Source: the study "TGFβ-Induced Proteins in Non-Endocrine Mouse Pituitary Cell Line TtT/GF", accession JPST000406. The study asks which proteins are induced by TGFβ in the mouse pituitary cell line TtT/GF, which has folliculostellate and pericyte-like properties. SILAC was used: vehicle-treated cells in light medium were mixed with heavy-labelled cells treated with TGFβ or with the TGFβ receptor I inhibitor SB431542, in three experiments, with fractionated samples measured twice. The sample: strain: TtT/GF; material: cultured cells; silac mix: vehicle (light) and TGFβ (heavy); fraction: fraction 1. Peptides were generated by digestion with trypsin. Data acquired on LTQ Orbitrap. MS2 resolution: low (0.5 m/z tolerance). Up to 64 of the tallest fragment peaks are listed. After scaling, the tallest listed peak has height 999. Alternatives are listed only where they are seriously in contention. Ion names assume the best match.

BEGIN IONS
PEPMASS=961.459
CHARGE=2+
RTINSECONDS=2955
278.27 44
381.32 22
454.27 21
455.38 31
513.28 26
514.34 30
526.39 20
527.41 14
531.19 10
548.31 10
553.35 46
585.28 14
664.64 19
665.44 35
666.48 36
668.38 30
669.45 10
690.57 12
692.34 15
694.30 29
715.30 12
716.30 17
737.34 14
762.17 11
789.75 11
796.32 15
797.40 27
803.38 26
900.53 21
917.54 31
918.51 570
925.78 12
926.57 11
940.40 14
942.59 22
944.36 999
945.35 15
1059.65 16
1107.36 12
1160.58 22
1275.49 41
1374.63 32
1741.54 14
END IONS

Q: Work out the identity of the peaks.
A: 381.32: y3 +SIR[Label:13C(6)], 553.35: y5 +GD, 668.38: y6 +D, 797.40: y7 +E, 1160.58: y10 +TVY, 1275.49: y11 +D, 1374.63: y12 +V, 548.31: b5, 942.59: y8-H2O, 944.36: b9-H2O, 278.27: a3, 669.45: y6+i, 945.35: b9-H2O+i

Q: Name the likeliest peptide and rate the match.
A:
  FASEIVDTVYEDGDSIR[Label:13C(6)], 99%

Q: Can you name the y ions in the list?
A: y3, y5, y6, y7, y10, y11 and y12.